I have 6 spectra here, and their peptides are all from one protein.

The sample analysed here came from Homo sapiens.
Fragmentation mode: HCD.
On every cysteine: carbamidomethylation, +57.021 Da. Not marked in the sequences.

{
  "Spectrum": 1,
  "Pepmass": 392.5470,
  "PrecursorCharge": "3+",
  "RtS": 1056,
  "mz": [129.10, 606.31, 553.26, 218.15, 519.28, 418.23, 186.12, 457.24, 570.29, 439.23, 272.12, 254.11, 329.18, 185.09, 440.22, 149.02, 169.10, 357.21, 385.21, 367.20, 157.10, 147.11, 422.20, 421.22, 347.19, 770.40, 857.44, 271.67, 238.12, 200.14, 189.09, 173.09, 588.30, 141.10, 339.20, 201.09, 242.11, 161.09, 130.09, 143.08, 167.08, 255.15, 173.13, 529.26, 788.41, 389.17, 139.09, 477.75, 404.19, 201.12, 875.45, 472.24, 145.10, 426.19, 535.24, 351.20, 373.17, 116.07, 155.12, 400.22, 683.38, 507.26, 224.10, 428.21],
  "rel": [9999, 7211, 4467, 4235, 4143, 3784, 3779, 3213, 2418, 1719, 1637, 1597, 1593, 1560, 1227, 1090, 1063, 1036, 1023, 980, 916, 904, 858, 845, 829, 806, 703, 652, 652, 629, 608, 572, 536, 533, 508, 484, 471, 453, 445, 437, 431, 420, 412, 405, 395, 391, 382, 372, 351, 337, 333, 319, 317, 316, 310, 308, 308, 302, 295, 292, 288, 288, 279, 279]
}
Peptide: GKPSSLSTAEAK (prob. 99%)
Peak assignments:
129.10  y1-H2O
130.09  y1-NH3
145.10  int TA-CO
147.11  y1
157.10  int PS-CO
161.09  int ST-CO
167.08  int PS-H2O
169.10  b2-NH3
173.09  int TA
185.09  int PS
186.12  b2
189.09  int ST
200.14  y2-H2O
201.09  int AE
201.12  y2-NH3
218.15  y2
254.11  int PSS-H2O
272.12  int PSS
329.18  b7^2
347.19  y3
373.17  int TAEA
385.21  int PSSL
400.22  y4-H2O
418.23  y4
439.23  b5-H2O
440.22  b5-NH3
457.24  b5
472.24  int PSSLS
519.28  y5
588.30  y6-H2O
606.31  y6
788.41  y8-H2O
875.45  y9-H2O

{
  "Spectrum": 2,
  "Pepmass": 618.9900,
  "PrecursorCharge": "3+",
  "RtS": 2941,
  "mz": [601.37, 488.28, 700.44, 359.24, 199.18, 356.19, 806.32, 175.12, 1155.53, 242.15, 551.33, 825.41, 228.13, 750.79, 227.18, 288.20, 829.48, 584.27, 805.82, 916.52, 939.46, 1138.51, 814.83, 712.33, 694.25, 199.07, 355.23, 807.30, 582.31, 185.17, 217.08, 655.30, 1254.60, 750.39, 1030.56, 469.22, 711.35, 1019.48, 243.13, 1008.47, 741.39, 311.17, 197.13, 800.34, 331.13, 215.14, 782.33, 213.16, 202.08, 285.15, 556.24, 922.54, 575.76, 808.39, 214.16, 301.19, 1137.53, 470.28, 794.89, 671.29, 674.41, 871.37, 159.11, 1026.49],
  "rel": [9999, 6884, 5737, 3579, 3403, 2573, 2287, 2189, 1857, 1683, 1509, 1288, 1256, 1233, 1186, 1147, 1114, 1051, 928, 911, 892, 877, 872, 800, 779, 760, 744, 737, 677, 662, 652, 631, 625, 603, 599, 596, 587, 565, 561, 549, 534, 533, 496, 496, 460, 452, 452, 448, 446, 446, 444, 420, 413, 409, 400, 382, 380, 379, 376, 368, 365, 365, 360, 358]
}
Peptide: AGINPSDGINSEVLEAIR (prob. 99%)
Peak assignments:
175.12  y1
185.17  int VL-CO
199.07  int SE-H2O
202.08  int NS
213.16  int VL
214.16  a3
215.14  int LE-CO
217.08  int SE
228.13  int IN
242.15  b3
243.13  int LE
285.15  int GIN
288.20  y2
301.19  y5^2
331.13  int NSE
356.19  b4
359.24  y3
488.28  y4
584.27  int PSDGIN
601.37  y5
655.30  b7
700.44  y6
712.33  b8
741.39  y14-H2O^2
750.39  y14^2
808.39  b9-NH3
825.41  b9
829.48  y7
916.52  y8
939.46  b10
1008.47  b11-H2O
1026.49  b11
1030.56  y9
1138.51  b12-NH3
1155.53  b12
1254.60  b13

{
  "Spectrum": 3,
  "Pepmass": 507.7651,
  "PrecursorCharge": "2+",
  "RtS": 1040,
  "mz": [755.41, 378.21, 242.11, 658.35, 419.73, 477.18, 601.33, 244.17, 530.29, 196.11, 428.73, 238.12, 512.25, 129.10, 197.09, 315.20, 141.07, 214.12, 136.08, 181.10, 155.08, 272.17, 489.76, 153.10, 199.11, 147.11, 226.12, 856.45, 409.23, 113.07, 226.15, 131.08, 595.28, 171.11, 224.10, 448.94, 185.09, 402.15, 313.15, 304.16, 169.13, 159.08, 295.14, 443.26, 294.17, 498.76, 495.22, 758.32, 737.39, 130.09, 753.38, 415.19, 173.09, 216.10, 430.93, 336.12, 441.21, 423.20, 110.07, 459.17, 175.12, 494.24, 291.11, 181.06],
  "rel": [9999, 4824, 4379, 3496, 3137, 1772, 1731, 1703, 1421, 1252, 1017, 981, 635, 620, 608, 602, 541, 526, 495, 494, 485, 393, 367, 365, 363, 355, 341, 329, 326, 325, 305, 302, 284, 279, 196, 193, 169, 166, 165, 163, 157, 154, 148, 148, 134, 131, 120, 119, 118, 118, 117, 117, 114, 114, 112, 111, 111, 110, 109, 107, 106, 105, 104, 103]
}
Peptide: GTTPGASQAPK (prob. 99%)
Peak assignments:
129.10  y1-H2O
130.09  y1-NH3
131.08  a2
141.07  b2-H2O
147.11  y1
155.08  int PG
159.08  b2
171.11  int TP-CO
181.10  int TP-H2O
199.11  int TP
216.10  int SQ
226.12  int PGA
226.15  y2-H2O
242.11  b3-H2O
244.17  y2
313.15  int PGAS
315.20  y3
378.21  y8^2
419.73  y9-H2O^2
428.73  y9^2
441.21  int PGASQ
443.26  y4
498.76  precursor-H2O^2
512.25  int PGASQA
530.29  y5
601.33  y6
658.35  y7
737.39  y8-H2O
755.41  y8
856.45  y9

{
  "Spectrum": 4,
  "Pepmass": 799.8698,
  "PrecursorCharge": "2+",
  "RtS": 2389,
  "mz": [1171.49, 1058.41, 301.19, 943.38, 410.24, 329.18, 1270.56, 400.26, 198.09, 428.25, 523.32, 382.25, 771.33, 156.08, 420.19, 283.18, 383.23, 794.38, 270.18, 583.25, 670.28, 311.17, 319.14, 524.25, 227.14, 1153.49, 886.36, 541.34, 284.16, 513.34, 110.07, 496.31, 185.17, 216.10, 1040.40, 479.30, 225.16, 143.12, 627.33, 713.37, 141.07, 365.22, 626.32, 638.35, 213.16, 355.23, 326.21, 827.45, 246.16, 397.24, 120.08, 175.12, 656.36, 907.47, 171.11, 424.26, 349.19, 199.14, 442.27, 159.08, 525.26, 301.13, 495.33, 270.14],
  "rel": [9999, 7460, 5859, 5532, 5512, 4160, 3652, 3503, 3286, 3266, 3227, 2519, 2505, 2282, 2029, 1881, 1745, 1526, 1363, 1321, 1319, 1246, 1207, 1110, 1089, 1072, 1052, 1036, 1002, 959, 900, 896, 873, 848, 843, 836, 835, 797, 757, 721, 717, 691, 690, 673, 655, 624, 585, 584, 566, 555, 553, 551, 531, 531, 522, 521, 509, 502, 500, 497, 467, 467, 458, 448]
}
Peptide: GTGLVLDGDTSYTYH (prob. 99%)
Peak assignments:
110.07  imm H
141.07  b2-H2O
143.12  int GL-CO
156.08  y1
159.08  b2
171.11  int GL
185.17  int LV-CO
198.09  b3-H2O
213.16  int LV
216.10  b3
270.18  int GLV
301.13  y2-H2O
301.19  a4
311.17  b4-H2O
319.14  y2
329.18  b4
400.26  a5
410.24  b5-H2O
420.19  y3
428.25  b5
513.34  a6
523.32  b6-H2O
541.34  b6
583.25  y4
638.35  b7-H2O
656.36  b7
670.28  y5
771.33  y6
886.36  y7
943.38  y8
1040.40  y9-H2O
1058.41  y9
1153.49  y10-H2O
1171.49  y10
1270.56  y11

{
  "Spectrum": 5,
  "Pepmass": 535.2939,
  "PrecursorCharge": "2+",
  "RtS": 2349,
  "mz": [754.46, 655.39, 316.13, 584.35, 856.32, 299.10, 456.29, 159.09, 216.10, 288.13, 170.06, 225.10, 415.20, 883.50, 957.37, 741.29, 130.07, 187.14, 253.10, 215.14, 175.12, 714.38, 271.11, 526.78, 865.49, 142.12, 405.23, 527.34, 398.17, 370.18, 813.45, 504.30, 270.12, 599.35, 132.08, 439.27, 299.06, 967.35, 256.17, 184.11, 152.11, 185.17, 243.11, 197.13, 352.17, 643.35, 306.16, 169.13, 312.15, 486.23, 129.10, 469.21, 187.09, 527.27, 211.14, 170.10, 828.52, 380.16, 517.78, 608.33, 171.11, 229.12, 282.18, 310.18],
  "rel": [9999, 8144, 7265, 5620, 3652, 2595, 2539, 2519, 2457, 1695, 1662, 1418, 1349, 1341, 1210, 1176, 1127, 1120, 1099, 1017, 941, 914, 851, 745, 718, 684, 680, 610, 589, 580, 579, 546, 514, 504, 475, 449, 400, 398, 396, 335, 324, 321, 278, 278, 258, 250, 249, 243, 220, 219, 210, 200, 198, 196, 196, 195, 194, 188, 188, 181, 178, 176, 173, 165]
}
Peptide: WEVAGAPALR (prob. 99%)
Peak assignments:
159.09  imm W
171.11  int VA
175.12  y1
229.12  int EV
282.18  int PAL
288.13  a2
316.13  b2
415.20  b3
439.27  y4-NH3
456.29  y4
486.23  b4
526.78  precursor-NH3^2
584.35  y6
655.39  y7
754.46  y8
865.49  y9-H2O
883.50  y9

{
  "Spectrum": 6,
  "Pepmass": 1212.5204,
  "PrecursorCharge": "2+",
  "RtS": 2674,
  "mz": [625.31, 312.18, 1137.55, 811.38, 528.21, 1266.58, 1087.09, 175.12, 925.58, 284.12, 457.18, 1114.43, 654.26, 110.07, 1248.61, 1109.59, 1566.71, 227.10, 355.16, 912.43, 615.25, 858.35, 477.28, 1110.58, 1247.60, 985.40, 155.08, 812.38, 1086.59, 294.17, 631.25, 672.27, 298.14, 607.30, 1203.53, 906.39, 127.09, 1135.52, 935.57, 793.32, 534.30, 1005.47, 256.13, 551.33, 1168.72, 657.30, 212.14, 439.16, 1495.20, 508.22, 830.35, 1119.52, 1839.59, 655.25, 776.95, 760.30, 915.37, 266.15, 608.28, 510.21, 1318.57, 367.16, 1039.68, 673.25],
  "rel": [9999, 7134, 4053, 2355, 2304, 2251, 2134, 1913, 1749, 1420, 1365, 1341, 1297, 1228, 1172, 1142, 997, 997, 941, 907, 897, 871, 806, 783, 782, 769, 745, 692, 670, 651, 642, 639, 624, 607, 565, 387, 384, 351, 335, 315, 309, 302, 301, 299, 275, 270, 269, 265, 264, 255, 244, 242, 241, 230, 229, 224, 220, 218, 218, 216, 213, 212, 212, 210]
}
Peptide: [Acetyl]-MGPEASGWGQDEPQTWPTDHR (prob. 99%)
Peak assignments:
110.07  imm H
127.09  int GP-CO
155.08  int GP
175.12  y1
227.10  int PE
284.12  int GPE
294.17  y2-H2O
298.14  int PEA
312.18  y2
355.16  int EPQ
439.16  b4-H2O
457.18  b4
510.21  b5-H2O
528.21  b5
607.30  y5-H2O
608.28  y5-NH3
615.25  b6
625.31  y5
654.26  b7-H2O
672.27  b7
811.38  y6
830.35  a8
858.35  b8
912.43  y7
915.37  b9
1119.52  y9-H2O
1137.55  y9
1266.58  y10
1566.71  y13

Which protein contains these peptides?
Mitotic interactor and substrate of PLK1 (MISP, Q8IVT2).

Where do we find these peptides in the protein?
GTGLVLDGDTSYTYH (18-32), MGPEASGWGQDEPQTWPTDHR (36-56), GTTPGASQAPK (222-232), GKPSSLSTAEAK (445-456), WEVAGAPALR (528-537), AGINPSDGINSEVLEAIR (639-656).

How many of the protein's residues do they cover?
Of the 679 residues in the protein, the peptides cover 87, or 13%.